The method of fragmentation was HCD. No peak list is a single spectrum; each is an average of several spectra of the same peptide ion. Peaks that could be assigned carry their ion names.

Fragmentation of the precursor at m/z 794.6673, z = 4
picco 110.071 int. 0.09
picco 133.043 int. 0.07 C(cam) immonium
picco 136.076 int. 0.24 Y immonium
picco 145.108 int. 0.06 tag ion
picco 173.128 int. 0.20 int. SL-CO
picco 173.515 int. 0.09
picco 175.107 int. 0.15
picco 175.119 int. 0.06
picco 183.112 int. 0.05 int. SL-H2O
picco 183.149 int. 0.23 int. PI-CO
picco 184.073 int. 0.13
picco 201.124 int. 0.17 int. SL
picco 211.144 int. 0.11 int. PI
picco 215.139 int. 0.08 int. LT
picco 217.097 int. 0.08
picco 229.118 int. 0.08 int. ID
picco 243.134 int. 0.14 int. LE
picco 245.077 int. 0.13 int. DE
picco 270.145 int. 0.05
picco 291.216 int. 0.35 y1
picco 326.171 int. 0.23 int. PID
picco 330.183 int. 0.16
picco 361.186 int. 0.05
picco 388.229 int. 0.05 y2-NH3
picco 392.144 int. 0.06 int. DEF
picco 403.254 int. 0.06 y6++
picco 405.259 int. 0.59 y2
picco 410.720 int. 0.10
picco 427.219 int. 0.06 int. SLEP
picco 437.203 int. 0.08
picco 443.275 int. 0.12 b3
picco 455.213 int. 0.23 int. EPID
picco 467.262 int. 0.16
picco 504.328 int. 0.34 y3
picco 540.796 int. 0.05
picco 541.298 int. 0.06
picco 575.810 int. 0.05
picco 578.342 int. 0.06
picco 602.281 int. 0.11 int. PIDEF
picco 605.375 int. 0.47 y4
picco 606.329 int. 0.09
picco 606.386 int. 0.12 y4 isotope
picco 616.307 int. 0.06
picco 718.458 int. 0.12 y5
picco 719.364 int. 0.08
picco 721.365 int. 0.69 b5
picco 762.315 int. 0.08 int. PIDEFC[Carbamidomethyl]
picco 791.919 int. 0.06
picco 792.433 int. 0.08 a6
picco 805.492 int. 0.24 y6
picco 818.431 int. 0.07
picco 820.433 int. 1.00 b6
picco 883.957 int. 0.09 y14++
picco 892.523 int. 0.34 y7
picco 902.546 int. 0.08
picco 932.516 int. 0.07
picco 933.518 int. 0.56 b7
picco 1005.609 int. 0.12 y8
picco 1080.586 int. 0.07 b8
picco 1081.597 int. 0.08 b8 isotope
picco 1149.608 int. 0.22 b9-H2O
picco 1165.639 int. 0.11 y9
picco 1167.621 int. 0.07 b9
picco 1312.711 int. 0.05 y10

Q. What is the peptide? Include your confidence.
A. [iTRAQ4plex]-ALNYDVLFSLEPIDEFC[Carbamidomethyl]LSSLTVNK[iTRAQ4plex] - 0.99

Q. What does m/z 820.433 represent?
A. Assignment for m/z 820.433: b6, i.e. the first 6 residues (ALNYDV), charge 1+.

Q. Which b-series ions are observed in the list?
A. b3, b5, b6, b7, b8 and b9.